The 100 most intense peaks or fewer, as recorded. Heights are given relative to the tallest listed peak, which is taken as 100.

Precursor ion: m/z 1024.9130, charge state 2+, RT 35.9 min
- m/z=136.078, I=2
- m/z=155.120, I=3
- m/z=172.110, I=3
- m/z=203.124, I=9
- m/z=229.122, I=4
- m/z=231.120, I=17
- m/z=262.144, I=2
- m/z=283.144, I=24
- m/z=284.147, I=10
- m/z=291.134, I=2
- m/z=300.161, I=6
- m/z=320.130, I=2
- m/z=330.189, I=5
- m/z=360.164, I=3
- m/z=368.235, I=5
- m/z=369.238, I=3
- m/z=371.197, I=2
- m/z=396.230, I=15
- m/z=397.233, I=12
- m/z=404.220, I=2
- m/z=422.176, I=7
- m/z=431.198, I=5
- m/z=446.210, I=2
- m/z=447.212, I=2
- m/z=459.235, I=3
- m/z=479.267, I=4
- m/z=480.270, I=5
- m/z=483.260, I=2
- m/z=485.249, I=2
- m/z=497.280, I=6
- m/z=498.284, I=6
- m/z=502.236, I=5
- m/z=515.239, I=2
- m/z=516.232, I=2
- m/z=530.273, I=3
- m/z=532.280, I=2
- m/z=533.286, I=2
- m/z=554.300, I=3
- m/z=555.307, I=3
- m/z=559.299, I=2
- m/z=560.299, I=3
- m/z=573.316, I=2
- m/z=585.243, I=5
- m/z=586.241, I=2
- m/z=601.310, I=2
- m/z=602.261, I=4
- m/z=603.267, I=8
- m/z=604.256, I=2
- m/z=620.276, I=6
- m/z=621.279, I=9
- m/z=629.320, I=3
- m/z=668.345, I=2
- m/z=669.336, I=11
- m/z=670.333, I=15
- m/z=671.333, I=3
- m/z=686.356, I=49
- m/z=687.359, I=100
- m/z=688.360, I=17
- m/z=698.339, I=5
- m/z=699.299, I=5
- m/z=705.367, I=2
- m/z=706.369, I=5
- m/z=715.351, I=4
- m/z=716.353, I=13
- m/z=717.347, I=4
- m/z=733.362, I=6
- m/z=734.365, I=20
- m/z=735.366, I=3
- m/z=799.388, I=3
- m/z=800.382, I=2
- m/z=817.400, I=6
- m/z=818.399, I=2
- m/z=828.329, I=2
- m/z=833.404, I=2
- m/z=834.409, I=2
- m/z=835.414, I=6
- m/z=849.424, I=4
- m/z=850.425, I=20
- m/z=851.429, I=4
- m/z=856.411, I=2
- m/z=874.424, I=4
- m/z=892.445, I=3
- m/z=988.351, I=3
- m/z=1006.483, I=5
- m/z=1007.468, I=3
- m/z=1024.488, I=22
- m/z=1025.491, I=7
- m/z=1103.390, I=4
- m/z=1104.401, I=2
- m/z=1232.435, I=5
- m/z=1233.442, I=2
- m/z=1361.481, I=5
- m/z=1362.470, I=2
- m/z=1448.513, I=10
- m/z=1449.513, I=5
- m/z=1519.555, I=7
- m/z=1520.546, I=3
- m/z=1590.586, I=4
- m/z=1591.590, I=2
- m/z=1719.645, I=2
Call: VMVEAASEEDC[+57.0215]ENYC[+57.0215]DK
Match confidence: 99%
PTMs: carbamidomethylation on C11 and carbamidomethylation on C15
Molecular formula: C81H125N21O35S3
Bonds covered: 12 of 16
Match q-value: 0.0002
From protein: Phosphoglucosamine mutase (glmM, A0A1D2JTH2)
Location: 422-438
Order not shown by the fragments: V1-M2, D10-C11, E12-N13, D16-K17
Fragment matches: 136.078 Y immonium | 203.124 a2 | 231.120 b2 | 262.144 y2 | 330.189 b3 | 422.176 y3 | 459.235 b4 | 530.273 b5 | 573.316 a6 | 585.243 y4 | 586.241 y4 iso1 | 601.310 b6 | 670.333 b7-H2O | 671.333 b7-H2O iso1 | 828.329 y6 | 1103.390 y8 | 1104.401 y8 iso1 | 1232.435 y9 | 1233.442 y9 iso1 | 1361.481 y10 | 1448.513 y11 | 1449.513 y11 iso1 | 1519.555 y12 | 1520.546 y12 iso1 | 1590.586 y13 | 1591.590 y13 iso1 | 1719.645 y14

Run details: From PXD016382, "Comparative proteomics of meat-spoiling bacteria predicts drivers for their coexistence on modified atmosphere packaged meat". Five meat-spoiling bacteria (Brochothrix thermosphacta and four lactic acid bacteria of the genera Carnobacterium and Leuconostoc) were grown in a meat simulation medium under constant aeration with air, 100% N2, 30% CO2/70% O2 or 30% CO2/70% N2. The study asks how oxygen and carbon dioxide reshape each species' proteome, using label-free quantitative proteomics of exponential-phase cells from triplicate cultures. Recorded for this sample: material: bacterial cells; medium: meat simulation medium; time: exponential growth phase. Digestion of the proteins employed trypsin. Fragmentation by HCD; spectra measured on Q Exactive HF-X.